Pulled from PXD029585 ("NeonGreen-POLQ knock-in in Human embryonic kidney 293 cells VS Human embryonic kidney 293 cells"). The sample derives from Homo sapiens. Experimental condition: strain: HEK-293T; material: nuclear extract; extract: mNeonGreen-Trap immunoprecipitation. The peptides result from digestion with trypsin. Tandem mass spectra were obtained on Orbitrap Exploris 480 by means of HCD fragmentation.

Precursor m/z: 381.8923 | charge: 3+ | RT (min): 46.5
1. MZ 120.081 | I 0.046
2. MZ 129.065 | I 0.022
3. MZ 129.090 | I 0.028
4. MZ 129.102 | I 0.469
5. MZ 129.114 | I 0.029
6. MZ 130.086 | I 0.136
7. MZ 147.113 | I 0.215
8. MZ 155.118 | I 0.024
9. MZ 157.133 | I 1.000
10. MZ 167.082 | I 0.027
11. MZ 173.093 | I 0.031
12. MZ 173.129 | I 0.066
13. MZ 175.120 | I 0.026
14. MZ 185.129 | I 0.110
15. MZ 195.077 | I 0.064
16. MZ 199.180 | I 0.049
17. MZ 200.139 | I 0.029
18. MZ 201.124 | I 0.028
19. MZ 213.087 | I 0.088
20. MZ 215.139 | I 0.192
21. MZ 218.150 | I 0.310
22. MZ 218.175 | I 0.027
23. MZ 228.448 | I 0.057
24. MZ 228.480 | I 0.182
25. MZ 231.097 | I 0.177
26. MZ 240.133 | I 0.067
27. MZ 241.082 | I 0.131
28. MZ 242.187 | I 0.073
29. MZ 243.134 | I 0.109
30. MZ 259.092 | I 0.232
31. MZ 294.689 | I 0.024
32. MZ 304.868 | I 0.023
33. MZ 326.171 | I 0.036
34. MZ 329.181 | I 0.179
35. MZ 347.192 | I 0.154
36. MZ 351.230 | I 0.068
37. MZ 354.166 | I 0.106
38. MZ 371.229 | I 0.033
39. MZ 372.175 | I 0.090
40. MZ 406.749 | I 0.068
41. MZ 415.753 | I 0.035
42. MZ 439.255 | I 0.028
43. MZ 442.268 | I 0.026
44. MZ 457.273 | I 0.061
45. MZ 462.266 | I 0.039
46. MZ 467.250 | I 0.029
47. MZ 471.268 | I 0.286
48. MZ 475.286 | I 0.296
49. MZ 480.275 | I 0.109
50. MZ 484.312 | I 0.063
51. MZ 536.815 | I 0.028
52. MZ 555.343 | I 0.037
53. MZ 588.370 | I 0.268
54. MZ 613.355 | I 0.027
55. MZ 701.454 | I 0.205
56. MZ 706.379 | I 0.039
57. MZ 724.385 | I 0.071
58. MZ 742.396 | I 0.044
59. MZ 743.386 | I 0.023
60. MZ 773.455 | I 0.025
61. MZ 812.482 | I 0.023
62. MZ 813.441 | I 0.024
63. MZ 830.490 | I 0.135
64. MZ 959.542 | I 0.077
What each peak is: a2 = 157.13; y1-18 = 129.10; y2 = 218.15; y4 = 475.29; y8-18^2+ = 471.27; y5 = 588.37; internal EE = 259.09; y1 = 147.11; y6 = 701.45; internal IE-28 = 215.14; y3-18 = 329.18; internal EE-28 = 231.10; y3 = 347.19; y1-17 = 130.09; y7 = 830.49; internal EE-18 = 241.08; b2 = 185.13; internal IE = 243.13; y8^2+ = 480.28; internal IEE-18 = 354.17; internal IEE = 372.18; y8 = 959.54; internal LK = 242.19; y7-18^2+ = 406.75; y6^2+ = 351.23; internal ELLK = 484.31; y4-18 = 457.27; y7^2+ = 415.75; internal LKE = 371.23; y2-18 = 200.14; y2-17 = 201.12; y9^2+ = 536.82; internal LKEA = 442.27; y5^2+ = 294.69; y7-18 = 812.48
Best candidate: AIEELLKEAK, almost certain
Formula: C51H90N12O17
Monoisotopic mass: 1142.6547 Da
Intensity explained: 81%
Backbone bonds with an ion: 9 of 9
Protein: Protein POLR1D, isoform 2 (POLR1D, P0DPB5)
Observed mass: 1142.655 Da
Order not shown by the fragments: none